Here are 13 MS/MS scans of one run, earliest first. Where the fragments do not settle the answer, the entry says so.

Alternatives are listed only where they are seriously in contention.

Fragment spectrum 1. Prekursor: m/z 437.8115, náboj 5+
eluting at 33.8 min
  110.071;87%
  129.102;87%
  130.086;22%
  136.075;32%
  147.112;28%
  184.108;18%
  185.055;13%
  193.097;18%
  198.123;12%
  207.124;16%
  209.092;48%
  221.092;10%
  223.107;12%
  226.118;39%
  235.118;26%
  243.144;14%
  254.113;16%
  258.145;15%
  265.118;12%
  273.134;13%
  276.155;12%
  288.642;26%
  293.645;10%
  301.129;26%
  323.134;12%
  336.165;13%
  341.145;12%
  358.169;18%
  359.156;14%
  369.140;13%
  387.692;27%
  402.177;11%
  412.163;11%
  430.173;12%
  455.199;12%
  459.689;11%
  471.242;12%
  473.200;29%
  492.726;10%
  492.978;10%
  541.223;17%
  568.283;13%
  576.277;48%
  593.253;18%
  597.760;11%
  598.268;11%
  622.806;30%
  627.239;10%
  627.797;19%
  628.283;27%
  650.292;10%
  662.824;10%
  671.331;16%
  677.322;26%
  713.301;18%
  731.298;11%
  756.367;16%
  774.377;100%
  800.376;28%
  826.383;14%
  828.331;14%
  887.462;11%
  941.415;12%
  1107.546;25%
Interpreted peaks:
147.112 → y1 +K
276.155 → y2 +E
576.277 → y4 +HY
288.642 → y4++
677.322 → y5 +T
774.377 → y6 +P
387.692 → y6++
887.462 → y7 +L
1107.546 → y9 +GY
622.806 → y10++ +H
671.331 → y11++ +P
800.376 → y14++ +GSN
293.645 → b5++
129.102 → y1-H2O
130.086 → y1-NH3
258.145 → y2-H2O
756.367 → y6-H2O
662.824 → y11-NH3++
193.097 → internal GY-CO
207.124 → internal PH-CO
221.092 → internal GY
235.118 → internal PH
243.144 → internal NK
273.134 → internal HY-CO
301.129 → internal HY
336.165 → internal PTH
358.169 → internal NKD
359.156 → internal KDN[+0.9840]
402.177 → internal THY
412.163 → internal HYE-H2O
430.173 → internal HYE
455.199 → internal PHGY
473.200 → internal NKDN[+0.9840]
568.283 → internal PHGYL
110.071 → imm. H
136.075 → imm. Y
Best candidate: LNKDN[+0.9840]GSNPHGYLPTHYEK
Estimated confidence: 0.65
Alternatives: LN[+0.9840]KDNGSNPHGYLPTHYEK - 0.30

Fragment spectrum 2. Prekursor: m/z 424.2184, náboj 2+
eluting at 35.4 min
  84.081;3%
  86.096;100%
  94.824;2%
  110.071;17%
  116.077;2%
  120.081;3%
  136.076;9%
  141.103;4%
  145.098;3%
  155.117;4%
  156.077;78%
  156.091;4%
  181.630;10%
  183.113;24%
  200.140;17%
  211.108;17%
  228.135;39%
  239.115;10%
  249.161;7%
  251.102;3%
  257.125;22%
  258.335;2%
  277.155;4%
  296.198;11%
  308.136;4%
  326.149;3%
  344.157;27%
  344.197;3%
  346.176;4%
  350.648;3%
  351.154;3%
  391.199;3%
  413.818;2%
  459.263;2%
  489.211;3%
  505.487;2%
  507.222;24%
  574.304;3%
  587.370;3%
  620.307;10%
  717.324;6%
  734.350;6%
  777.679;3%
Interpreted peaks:
156.077 → y1 +H
257.125 → y2 +T
620.307 → y5 +YSL
734.350 → y6 +N
228.135 → b2 +LN
391.199 → b3 +Y
239.115 → y2-H2O
717.324 → y6-NH3
211.108 → b2-NH3
200.140 → a2
251.102 → internal YS
86.096 → imm. L/I
110.071 → imm. H
136.076 → imm. Y
Best candidate: LNYSLTH
Estimated confidence: 0.90
Alternatives: LNYLSTH - 0.05
Matched intensity: 66%
Source protein: Phytyl ester synthase 1, chloroplastic (PES1, Q9ZVN2)
Termini: one end was not made by the enzyme

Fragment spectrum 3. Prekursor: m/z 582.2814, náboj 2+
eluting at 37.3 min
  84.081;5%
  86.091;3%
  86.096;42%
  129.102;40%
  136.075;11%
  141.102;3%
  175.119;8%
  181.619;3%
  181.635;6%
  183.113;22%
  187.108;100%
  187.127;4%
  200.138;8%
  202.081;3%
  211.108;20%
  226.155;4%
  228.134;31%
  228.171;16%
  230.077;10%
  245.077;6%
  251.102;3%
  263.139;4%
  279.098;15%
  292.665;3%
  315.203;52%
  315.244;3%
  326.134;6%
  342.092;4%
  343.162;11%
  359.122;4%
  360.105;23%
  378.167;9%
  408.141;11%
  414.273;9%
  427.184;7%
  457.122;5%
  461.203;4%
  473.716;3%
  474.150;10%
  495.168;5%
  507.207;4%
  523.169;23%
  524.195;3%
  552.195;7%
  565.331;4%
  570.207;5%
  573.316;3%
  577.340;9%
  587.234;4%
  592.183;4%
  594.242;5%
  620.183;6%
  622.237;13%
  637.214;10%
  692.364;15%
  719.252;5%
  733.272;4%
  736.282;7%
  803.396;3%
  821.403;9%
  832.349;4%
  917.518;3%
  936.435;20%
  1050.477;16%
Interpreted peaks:
187.108 → y2 +PA
315.203 → y3 +K
414.273 → y4 +V
577.340 → y5 +Y
692.364 → y6 +D
821.403 → y7 +E
936.435 → y8 +D
1050.477 → y9 +N
228.134 → b2 +LN
343.162 → b3 +D
587.234 → b5 +ED
803.396 → y7-H2O
211.108 → b2-NH3
326.134 → b3-NH3
570.207 → b5-NH3
733.272 → b6-NH3
832.349 → b7-NH3
200.138 → a2
202.081 → internal ND-CO
226.155 → internal KP
228.171 → internal VK
230.077 → internal ND
245.077 → internal DE
251.102 → internal DY-CO
263.139 → internal YV
279.098 → internal DY
342.092 → internal DED-H2O
359.122 → internal NDE
360.105 → internal DED
378.167 → internal DYV
408.141 → internal EDY
474.150 → internal NDED
507.207 → internal EDYV
523.169 → internal DEDY
84.081 → imm. K-NH3
86.096 → imm. L/I
136.075 → imm. Y
Best candidate: LNDEDYVKPA
Estimated confidence: 0.99
Alternatives: n/a
Matched intensity: 74%
Termini: one end was not made by the enzyme

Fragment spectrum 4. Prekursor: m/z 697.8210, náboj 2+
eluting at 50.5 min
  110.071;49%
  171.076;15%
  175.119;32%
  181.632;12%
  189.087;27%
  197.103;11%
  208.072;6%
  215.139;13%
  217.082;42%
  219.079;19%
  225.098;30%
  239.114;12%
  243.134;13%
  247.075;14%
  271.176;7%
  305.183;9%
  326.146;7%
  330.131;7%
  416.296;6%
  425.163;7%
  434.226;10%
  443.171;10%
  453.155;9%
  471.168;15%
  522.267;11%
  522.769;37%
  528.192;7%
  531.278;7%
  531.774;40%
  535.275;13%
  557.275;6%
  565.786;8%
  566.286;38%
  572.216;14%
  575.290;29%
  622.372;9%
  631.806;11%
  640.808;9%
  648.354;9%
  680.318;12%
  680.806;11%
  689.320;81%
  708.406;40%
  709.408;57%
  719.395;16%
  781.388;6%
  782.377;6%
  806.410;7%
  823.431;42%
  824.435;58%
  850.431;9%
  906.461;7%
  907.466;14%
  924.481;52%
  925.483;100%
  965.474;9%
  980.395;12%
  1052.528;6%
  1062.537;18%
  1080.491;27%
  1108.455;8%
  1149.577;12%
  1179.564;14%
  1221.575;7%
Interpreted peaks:
175.119 → y1 +R
708.406 → y6
823.431 → y7 +N[+0.9840]
924.481 → y8 +T
531.278 → y9++ +H
247.075 → b2 +DM
471.168 → b4 +SH
572.216 → b5 +T
271.176 → y2-NH3
806.410 → y7-NH3
906.461 → y8-H2O
907.466 → y8-NH3
522.267 → y9-H2O++
522.769 → y9-NH3++
565.786 → y10-H2O++
631.806 → y11-NH3++
453.155 → b4-H2O
219.079 → a2
443.171 → a4
689.320 → precursor-NH3++
326.146 → internal SHT
110.071 → imm. H
Best candidate: DMSHTN[+0.9840]SYGLIR
Estimated confidence: 0.99
Alternatives: n/a
Matched intensity: 39%

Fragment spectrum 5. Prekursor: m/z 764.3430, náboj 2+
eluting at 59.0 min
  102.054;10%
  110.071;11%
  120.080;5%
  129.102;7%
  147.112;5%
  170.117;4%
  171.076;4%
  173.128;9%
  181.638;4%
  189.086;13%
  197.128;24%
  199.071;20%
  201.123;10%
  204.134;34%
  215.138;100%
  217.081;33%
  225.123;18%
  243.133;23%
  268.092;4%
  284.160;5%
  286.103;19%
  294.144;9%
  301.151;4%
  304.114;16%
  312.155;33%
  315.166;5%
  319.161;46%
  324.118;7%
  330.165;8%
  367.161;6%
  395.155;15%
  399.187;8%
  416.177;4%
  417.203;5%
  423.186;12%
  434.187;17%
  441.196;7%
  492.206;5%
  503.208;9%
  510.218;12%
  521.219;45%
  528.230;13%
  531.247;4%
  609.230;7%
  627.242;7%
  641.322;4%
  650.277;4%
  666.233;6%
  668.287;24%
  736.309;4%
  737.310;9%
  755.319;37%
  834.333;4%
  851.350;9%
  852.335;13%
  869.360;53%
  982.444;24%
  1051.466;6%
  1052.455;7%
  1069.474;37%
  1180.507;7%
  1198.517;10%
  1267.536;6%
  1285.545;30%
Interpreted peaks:
147.112 → y1 +K
204.134 → y2 +G
319.161 → y3 +N[+0.9840]
434.187 → y4 +D
521.219 → y5 +S
668.287 → y6 +F
755.319 → y7 +S
869.360 → y8 +N
982.444 → y9 +L
1069.474 → y10 +S
1198.517 → y11 +E
1285.545 → y12 +S
243.133 → b2 +EL
330.165 → b3 +S
129.102 → y1-H2O
301.151 → y3-H2O
416.177 → y4-H2O
503.208 → y5-H2O
650.277 → y6-H2O
737.310 → y7-H2O
851.350 → y8-H2O
852.335 → y8-NH3
1051.466 → y10-H2O
1052.455 → y10-NH3
1180.507 → y11-H2O
1267.536 → y12-H2O
225.123 → b2-H2O
312.155 → b3-H2O
441.196 → b4-H2O
528.230 → b5-H2O
102.054 → a1
215.138 → a2
173.128 → internal LS-CO
189.086 → internal SE-CO
199.071 → internal SE-H2O
201.123 → internal LS
217.081 → internal SE
286.103 → internal SES-H2O
304.114 → internal SES
315.166 → internal SLN
120.080 → imm. F
Best candidate: ELSESLNSFSDN[+0.9840]GK
Estimated confidence: 0.99
Alternatives: n/a
Matched intensity: 82%

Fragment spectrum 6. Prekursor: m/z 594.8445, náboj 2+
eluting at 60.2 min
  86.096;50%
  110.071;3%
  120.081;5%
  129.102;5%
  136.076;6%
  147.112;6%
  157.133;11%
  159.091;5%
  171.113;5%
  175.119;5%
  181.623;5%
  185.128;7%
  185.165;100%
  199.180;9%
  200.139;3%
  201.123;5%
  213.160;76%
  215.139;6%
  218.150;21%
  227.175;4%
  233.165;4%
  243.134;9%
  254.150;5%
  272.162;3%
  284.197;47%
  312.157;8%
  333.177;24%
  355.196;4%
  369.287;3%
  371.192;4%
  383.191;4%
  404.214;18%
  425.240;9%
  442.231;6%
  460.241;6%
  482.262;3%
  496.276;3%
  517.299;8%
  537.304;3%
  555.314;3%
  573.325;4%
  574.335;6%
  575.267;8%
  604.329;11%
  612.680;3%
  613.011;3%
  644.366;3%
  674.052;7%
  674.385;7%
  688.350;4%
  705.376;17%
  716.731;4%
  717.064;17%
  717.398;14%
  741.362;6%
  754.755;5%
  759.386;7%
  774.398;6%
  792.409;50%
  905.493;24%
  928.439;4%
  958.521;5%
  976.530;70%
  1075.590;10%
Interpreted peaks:
147.112 → y1 +K
218.150 → y2 +A
333.177 → y3 +N[+0.9840]
404.214 → y4 +A
517.299 → y5 +L
604.329 → y6 +S
705.376 → y7 +T
792.409 → y8 +S
905.493 → y9 +L
976.530 → y10 +A
1075.590 → y11 +V
213.160 → b2 +IV
284.197 → b3 +A
129.102 → y1-H2O
200.139 → y2-H2O
201.123 → y2-NH3
688.350 → y7-NH3
774.398 → y8-H2O
958.521 → y10-H2O
185.165 → a2
157.133 → internal AL-CO
171.113 → internal VA
185.128 → internal AL
254.150 → internal ALS-H2O
272.162 → internal ALS
371.192 → internal LAN[+0.9840]A
86.096 → imm. L/I
Best candidate: IVALSTSLAN[+0.9840]AK
Estimated confidence: 0.99
Alternatives: n/a
Matched intensity: 74%

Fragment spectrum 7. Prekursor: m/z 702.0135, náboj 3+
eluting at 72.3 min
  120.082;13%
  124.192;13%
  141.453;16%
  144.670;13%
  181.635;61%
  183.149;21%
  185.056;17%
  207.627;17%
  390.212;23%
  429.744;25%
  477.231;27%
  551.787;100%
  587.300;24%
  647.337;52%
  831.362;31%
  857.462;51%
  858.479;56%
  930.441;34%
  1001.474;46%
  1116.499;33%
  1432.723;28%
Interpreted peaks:
390.212 → y3 +NTR
831.362 → y6 +YYD
930.441 → y7 +V
1001.474 → y8 +A
1116.499 → y9 +D
551.787 → b9++
587.300 → b10++ +A
120.082 → imm. F
Best candidate: SRRPETIFDAVYYDNTR via the M+1 peak
Estimated confidence: 0.90
Alternatives: n/a
Matched intensity: 43%

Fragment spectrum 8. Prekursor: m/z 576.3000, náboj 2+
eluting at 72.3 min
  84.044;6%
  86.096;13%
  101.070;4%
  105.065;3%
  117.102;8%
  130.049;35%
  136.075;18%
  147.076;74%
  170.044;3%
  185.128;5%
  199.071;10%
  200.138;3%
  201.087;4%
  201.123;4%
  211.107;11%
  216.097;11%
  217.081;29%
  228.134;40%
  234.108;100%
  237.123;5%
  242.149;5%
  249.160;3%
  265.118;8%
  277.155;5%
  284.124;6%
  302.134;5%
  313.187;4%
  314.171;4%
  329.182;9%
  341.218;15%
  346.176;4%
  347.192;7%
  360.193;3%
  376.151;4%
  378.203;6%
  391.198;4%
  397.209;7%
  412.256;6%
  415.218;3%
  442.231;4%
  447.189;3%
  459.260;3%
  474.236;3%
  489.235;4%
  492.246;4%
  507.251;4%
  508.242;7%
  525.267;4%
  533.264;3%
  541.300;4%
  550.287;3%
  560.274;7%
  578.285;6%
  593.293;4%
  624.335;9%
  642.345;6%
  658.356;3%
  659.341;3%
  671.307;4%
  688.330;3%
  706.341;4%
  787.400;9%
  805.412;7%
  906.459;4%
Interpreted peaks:
147.076 → y1 +Q
234.108 → y2 +S
347.192 → y3 +L
228.134 → b2 +VQ
341.218 → b3 +L
412.256 → b4 +A
541.300 → b5 +E
642.345 → b6 +T
805.412 → b7 +Y
130.049 → y1-NH3
216.097 → y2-H2O
217.081 → y2-NH3
329.182 → y3-H2O
492.246 → y4-H2O
593.293 → y5-H2O
906.459 → y8-H2O
211.107 → b2-NH3
624.335 → b6-H2O
787.400 → b7-H2O
200.138 → a2
185.128 → internal LA
201.087 → internal AE
201.123 → internal LS
237.123 → internal TY-CO
242.149 → internal QL
249.160 → internal YL-CO
265.118 → internal TY
277.155 → internal YL
284.124 → internal AET-H2O
302.134 → internal AET
313.187 → internal QLA
314.171 → internal LAE
360.193 → internal TYL-H2O
378.203 → internal TYL
415.218 → internal LAET
442.231 → internal QLAE
84.044 → imm. E-H2O
86.096 → imm. L/I
101.070 → imm. Q
136.075 → imm. Y
Best candidate: VQLAETYLSQ
Estimated confidence: 0.99
Alternatives: n/a
Matched intensity: 82%
Termini: one end was not made by the enzyme

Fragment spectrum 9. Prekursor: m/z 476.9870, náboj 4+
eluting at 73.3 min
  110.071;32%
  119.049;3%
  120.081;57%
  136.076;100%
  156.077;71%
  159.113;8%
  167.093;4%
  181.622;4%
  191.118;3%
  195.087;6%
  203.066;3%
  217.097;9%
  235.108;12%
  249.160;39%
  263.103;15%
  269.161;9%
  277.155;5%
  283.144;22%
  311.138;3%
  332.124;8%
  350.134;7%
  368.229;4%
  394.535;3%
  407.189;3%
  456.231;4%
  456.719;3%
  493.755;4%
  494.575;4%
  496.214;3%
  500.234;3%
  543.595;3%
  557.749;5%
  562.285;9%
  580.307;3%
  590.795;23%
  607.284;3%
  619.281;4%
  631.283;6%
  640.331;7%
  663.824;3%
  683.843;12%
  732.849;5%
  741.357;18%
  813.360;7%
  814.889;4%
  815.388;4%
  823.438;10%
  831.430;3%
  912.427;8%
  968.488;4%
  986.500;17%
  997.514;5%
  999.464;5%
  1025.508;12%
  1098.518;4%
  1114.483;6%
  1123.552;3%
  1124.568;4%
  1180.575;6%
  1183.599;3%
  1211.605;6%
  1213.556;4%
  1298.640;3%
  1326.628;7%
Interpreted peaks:
156.077 → y1 +H
269.161 → y2 +L
368.229 → y3 +V
580.307 → y5 +PD
823.438 → y7 +SR
986.500 → y8 +Y
493.755 → y8++
1123.552 → y9 +H
562.285 → y9++
1180.575 → y10 +G
590.795 → y10++
640.331 → y11++ +V
683.843 → y12++ +S
456.231 → y12+++
741.357 → y13++ +D
494.575 → y13+++
814.889 → y14++ +F
543.595 → y14+++
277.155 → b2 +LY
968.488 → y8-H2O
732.849 → y13-NH3++
249.160 → a2
167.093 → internal GH-CO
195.087 → internal GH
203.066 → internal DS
235.108 → internal FD-CO
263.103 → internal FD
283.144 → internal YF-CO
311.138 → internal YF
332.124 → internal FDS-H2O
350.134 → internal FDS
110.071 → imm. H
120.081 → imm. F
136.076 → imm. Y
815.388 → y14++ iso1
Best candidate: LYFDSVGHYSRPDVLH
Estimated confidence: 0.99
Alternatives: n/a
Matched intensity: 79%
Termini: one end was not made by the enzyme

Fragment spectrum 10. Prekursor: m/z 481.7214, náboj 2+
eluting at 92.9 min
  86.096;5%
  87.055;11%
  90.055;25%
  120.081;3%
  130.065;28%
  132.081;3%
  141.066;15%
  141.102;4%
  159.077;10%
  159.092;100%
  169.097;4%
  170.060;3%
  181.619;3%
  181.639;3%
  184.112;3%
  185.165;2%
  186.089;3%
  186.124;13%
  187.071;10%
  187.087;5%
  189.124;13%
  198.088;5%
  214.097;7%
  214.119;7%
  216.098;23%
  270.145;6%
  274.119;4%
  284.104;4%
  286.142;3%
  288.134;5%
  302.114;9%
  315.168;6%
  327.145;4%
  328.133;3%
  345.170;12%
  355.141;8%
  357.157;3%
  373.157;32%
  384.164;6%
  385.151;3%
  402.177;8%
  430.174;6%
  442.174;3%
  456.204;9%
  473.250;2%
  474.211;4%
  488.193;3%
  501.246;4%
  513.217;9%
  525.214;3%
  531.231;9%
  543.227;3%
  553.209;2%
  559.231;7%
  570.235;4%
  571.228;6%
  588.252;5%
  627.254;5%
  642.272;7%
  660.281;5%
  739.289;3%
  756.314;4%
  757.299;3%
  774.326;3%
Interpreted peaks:
90.055 → y1 +A
189.124 → y2 +V
187.071 → b2 +AD
373.157 → b3 +W
559.231 → b4 +W
660.281 → b5 +T
774.326 → b6 +N
286.142 → y3-NH3
355.141 → b3-H2O
642.272 → b5-H2O
756.314 → b6-H2O
757.299 → b6-NH3
159.077 → a2
186.124 → internal NV-CO
198.088 → internal TN-H2O
214.119 → internal NV
216.098 → internal TN
274.119 → internal DW-CO
288.134 → internal WT
302.114 → internal DW
315.168 → internal TNV
402.177 → internal WTN
456.204 → internal WWT-H2O
474.211 → internal WWT
488.193 → internal DWW
501.246 → internal WTNV
87.055 → imm. N
159.092 → imm. W
Best candidate: ADWWTNVA
Estimated confidence: 0.99
Alternatives: n/a
Matched intensity: 64%
Termini: one end was not made by the enzyme

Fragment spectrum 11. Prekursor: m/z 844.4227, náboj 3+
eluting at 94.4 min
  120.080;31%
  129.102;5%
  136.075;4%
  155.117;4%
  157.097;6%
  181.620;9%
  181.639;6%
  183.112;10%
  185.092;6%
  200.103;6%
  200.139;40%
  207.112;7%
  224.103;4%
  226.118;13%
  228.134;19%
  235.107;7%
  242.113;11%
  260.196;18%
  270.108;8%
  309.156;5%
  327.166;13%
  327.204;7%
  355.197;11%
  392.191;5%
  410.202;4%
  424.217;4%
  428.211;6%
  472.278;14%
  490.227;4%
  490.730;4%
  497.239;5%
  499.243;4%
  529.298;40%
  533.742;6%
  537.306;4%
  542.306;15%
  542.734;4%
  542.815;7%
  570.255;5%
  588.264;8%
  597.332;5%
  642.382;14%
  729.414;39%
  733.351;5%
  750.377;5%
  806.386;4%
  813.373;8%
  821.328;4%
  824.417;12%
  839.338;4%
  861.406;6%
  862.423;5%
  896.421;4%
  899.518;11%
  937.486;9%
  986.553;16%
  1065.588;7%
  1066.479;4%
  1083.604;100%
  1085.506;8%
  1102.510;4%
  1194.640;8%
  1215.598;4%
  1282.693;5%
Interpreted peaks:
260.196 → y2 +LK
472.278 → y4 +PD
529.298 → y5 +G
642.382 → y6 +L
729.414 → y7 +S
899.518 → y9 +GI
986.553 → y10 +S
1083.604 → y11 +P
542.306 → y11++
1282.693 → y13 +AQ
228.134 → b2 +NL
588.264 → b6
813.373 → b8 +PQ
1102.510 → b11 +TTS
129.102 → y1-H2O
1065.588 → y11-H2O
1194.640 → y12-NH3
597.332 → y12-H2O++
570.255 → b6-H2O
200.139 → a2
157.097 → internal PS-CO
185.092 → internal PS
200.103 → internal AQ
207.112 → internal SF-CO
224.103 → internal PSG-H2O
226.118 → internal PQ
235.107 → internal SF
242.113 → internal PSG
270.108 → internal GPD
309.156 → internal TPQ-H2O
327.166 → internal TPQ
355.197 → internal PSGI
428.211 → internal TPQT
120.080 → imm. F
Best candidate: NLN[+0.9840]GSTPQTTSFAQPSGISLGPDLK
Estimated confidence: 0.90
Alternatives: n/a
Matched intensity: 76%

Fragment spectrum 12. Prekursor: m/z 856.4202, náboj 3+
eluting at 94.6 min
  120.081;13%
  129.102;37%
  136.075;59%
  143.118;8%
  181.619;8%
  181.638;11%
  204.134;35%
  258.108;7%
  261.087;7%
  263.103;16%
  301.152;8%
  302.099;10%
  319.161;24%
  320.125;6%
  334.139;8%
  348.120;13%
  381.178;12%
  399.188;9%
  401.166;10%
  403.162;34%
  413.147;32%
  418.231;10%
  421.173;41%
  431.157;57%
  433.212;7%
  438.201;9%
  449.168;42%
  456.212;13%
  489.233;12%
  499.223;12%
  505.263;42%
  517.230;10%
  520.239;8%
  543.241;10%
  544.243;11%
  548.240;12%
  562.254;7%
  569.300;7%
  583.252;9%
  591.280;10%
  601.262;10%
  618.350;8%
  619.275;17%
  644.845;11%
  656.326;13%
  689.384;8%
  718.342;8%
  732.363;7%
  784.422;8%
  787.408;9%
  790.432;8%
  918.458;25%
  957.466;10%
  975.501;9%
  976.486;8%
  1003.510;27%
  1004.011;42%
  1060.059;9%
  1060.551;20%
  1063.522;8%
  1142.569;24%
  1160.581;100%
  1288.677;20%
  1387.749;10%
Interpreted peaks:
204.134 → y2 +GK
319.161 → y3 +D
418.231 → y4 +V
505.263 → y5 +S
618.350 → y6 +I
689.384 → y7 +A
790.432 → y8 +T
1063.522 → y11 +SGE
1160.581 → y12 +P
1288.677 → y13 +K
644.845 → y13++
1387.749 → y14 +V
787.408 → y16++ +AD
918.458 → y18++ +FD
1003.510 → y20++ +GI
1060.059 → y21++ +L
261.087 → b2 +YD[-18.0106]
348.120 → b3 +S
449.168 → b4 +T
562.254 → b5 +L
619.275 → b6 +G
732.363 → b7 +I
129.102 → y1-H2O
301.152 → y3-H2O
1142.569 → y12-H2O
431.157 → b4-H2O
544.243 → b5-H2O
601.262 → b6-H2O
320.125 → a3
421.173 → a4
591.280 → a6
263.103 → internal FD
302.099 → internal DAD
334.139 → internal FDA
399.188 → internal D[-18.0106]STL
401.166 → internal DADV
433.212 → internal GIFD
543.241 → internal PSGETA
120.081 → imm. F
136.075 → imm. Y
1004.011 → y20++ iso1
Best candidate: YD[-18.0106]STLGIFDADVKPSGETAISVDGK
Estimated confidence: 0.70
Alternatives: YDST[-18.0106]LGIFDADVKPSGETAISVDGK - 0.10; YDS[-18.0106]TLGIFDADVKPSGETAISVDGK - 0.05

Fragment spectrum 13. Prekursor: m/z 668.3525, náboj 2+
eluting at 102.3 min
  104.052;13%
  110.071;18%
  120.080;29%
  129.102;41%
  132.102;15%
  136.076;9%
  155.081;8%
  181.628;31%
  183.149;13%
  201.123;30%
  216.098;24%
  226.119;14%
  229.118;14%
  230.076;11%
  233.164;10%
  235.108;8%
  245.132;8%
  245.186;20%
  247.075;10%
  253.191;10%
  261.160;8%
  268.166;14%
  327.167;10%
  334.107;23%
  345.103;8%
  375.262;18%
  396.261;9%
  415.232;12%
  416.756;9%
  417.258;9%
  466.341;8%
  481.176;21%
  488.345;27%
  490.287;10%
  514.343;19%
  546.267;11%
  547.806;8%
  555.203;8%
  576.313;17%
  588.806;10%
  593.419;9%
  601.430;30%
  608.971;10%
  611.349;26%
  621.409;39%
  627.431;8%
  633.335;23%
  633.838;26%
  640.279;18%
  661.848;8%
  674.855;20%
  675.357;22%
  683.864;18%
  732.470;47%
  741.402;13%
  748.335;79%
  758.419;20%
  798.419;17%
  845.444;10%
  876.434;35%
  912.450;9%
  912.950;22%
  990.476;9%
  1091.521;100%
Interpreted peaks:
132.102 → y1 +L
245.186 → y2 +I
216.098 → b2 +TN
611.349 → b6
758.419 → b7 +F
845.444 → b8 +S
1091.521 → b10 +MD
546.267 → b10++
327.167 → b3-NH3
741.402 → b7-NH3
268.166 → internal PGI
334.107 → internal SMD
396.261 → internal KPGI
415.232 → internal PGIF
481.176 → internal FSMD
104.052 → imm. M
120.080 → imm. F
Best candidate: TNKPGIFSMDIL
Estimated confidence: 0.99
Alternatives: n/a
Matched intensity: 31%
Termini: one end was not made by the enzyme

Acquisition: The material is from Arabidopsis thaliana. Experimental condition: genotype: DCS3 overexpression (HA tag); treatment: immunoprecipitation bait DCS3 (HA tag). Protease: trypsin. Measured on Orbitrap Fusion (HCD).